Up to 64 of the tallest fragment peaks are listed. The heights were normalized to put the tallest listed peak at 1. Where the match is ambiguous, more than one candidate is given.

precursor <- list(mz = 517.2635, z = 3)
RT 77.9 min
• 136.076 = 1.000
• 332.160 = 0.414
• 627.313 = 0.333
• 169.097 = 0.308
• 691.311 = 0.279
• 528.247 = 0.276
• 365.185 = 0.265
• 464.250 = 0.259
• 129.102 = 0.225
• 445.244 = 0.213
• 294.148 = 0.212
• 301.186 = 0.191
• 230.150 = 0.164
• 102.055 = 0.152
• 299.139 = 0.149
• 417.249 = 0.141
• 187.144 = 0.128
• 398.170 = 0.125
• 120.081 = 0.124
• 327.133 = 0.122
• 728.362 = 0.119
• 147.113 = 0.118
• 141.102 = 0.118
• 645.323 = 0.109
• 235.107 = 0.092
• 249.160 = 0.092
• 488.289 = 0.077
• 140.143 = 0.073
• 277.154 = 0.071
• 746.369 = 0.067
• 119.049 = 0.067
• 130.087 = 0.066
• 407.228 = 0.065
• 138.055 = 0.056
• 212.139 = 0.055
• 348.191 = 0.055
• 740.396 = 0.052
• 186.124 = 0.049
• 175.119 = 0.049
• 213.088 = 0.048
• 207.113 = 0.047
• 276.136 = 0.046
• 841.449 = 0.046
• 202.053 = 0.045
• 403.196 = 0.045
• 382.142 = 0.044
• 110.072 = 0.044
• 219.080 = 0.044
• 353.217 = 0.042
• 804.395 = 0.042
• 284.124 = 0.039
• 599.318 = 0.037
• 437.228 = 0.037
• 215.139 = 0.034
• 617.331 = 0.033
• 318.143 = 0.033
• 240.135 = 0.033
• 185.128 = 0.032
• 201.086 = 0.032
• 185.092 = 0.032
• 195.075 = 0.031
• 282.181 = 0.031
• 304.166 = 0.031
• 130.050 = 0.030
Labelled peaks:
- E immonium, 102.055
- y1-H2O, 129.102
- y1-NH3, 130.087
- Y immonium, 136.076
- a2, 141.102
- y1, 147.113
- b2, 169.097
- internal LA, 185.128
- internal TL-CO, 187.144
- internal AE, 201.086
- internal AY-CO, 207.113
- internal TL, 215.139
- internal AM[+15.9949], 219.080
- y2-CH4SO, 230.150
- internal AY, 235.107
- internal YL-CO, 249.160
- y2-H2O, 276.136
- internal YL, 277.154
- y2, 294.148
- internal YY-CO, 299.139
- y3-CH4SO, 301.186
- a3, 304.166
- internal YY, 327.133
- b3, 332.160
- internal AYL, 348.191
- y3, 365.185
- internal YAM[+15.9949], 382.142
- internal YYA, 398.170
- a4, 417.249
- b4, 445.244
- y4-CH4SO, 464.250
- y4, 528.247
- a6, 617.331
- b6-H2O, 627.313
- b6, 645.323
- y5, 691.311
- b7-H2O, 728.362
- y6-CH4SO, 740.396
- b7, 746.369
- y6, 804.395
- b8-H2O, 841.449
Peptide candidates: {"PAYLAETLYYAM[+15.9949]K": "90%"}
Elemental formula: C73H108N14O21S; Monoisotopic mass: 1548.7534 Da; Explained intensity: 85%; Backbone bonds with an ion: 10 of 12; Organism: Sus scrofa; Precursor neutral mass: 1548.769 Da

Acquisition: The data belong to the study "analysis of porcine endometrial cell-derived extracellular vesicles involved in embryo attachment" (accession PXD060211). This sample is of Sus scrofa domesticus origin. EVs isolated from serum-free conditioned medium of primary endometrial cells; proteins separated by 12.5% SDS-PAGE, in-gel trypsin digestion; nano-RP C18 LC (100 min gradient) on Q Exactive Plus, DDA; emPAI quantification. The sample: strain: primary endometrial cells; material: extracellular vesicles from cell culture medium; medium: DMEM without fetal bovine serum. The protease used was trypsin.